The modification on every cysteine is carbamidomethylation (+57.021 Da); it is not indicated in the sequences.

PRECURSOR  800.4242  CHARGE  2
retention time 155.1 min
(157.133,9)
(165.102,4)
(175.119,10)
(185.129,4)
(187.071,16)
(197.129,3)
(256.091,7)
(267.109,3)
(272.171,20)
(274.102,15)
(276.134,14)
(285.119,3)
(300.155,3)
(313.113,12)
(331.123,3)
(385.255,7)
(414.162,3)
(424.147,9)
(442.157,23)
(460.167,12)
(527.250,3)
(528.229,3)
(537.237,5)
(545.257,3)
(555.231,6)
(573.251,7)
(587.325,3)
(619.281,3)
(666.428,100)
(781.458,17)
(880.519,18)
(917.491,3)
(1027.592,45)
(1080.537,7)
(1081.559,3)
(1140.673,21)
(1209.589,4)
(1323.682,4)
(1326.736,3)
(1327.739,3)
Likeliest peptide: EGSGEIFVDPALIPR (firm)
Elemental formula: C72H114N18O23; Monoisotopic mass: 1598.8304 Da; Error: +2.1 ppm; Share of listed intensity explained: 81%; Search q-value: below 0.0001; Source protein: Quinolinate synthase (nadA, Q9I4W9); Location: 315-329; Organism: Pseudomonas aeruginosa; Precursor neutral mass: 1598.834 Da; Residues the ladder does not order: E1-G2, P10-L12
Ion assignments: 175.119 (y1) | 272.171 (y2) | 385.255 (y3) | 666.428 (y6) | 781.458 (y7) | 880.519 (y8) | 1027.592 (y9) | 1140.673 (y10) | 1326.736 (y12) | 187.071 (b2) | 274.102 (b3) | 331.123 (b4) | 460.167 (b5) | 573.251 (b6) | 256.091 (b3-H2O) | 313.113 (b4-H2O) | 442.157 (b5-H2O) | 545.257 (a6) | 157.133 (int. AL-CO) | 185.129 (int. AL) | 300.155 (int. GEI) | 1327.739 (y12 13C)

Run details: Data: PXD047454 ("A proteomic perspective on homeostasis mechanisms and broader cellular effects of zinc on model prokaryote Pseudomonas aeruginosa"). The origin of the sample is Pseudomonas aeruginosa PAO1. Sample details: material: cells; medium: M9 minimal medium; time: 16 h (mid-log phase). The digestion used trypsin. The peptides were measured on Q Exactive.